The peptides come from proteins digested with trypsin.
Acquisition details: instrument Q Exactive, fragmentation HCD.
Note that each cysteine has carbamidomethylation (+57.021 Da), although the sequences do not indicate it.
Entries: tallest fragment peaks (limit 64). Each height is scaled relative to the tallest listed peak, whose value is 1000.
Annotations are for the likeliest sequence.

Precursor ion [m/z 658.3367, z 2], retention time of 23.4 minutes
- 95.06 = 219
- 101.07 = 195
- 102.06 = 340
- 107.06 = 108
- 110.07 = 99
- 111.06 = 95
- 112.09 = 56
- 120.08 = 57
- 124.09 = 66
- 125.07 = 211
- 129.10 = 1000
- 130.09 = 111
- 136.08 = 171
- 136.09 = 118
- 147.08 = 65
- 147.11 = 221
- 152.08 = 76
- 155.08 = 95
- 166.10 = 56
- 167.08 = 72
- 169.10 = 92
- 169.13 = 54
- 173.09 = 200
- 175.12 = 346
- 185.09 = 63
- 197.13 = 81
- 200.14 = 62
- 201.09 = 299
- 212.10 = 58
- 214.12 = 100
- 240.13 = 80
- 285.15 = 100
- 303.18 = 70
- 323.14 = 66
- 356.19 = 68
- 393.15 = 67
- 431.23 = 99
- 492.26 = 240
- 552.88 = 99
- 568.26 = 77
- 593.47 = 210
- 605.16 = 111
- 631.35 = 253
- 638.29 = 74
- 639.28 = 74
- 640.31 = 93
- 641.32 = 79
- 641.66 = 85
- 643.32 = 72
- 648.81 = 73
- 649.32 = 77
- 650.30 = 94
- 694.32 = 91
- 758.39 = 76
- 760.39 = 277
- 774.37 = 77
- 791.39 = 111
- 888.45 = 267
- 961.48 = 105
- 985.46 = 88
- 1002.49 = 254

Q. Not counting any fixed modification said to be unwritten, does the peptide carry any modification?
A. No modifications to list.

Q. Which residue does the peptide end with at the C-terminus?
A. R, that is, arginine.

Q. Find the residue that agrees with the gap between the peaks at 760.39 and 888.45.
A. The step is 128.06; glutamine (Q) has residue mass 128.06 and matches it.

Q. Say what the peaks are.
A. 175.12 = y1 +R | 303.18 = y2 +Q | 431.23 = y3 +Q | 631.35 = y5 +TV | 760.39 = y6 +E | 888.45 = y7 +Q | 1002.49 = y8 +N | 201.09 = b2 +EA | 985.46 = y8-NH3 | 102.06 = a1 | 173.09 = a2 | 649.32 = p-H2O++ | 356.19 = int. INQ | 101.07 = Imm-Q | 112.09 = Imm-R-NH3

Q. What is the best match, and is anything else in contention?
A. EAINQETVQQR (near certain, 99%)

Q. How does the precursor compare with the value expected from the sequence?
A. Taking 658.3337 as the calculated m/z, the error equals +4.6 ppm.

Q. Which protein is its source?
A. Microtubule-associated protein 2 (MAP2, P11137, Homo sapiens), residues 413 to 423.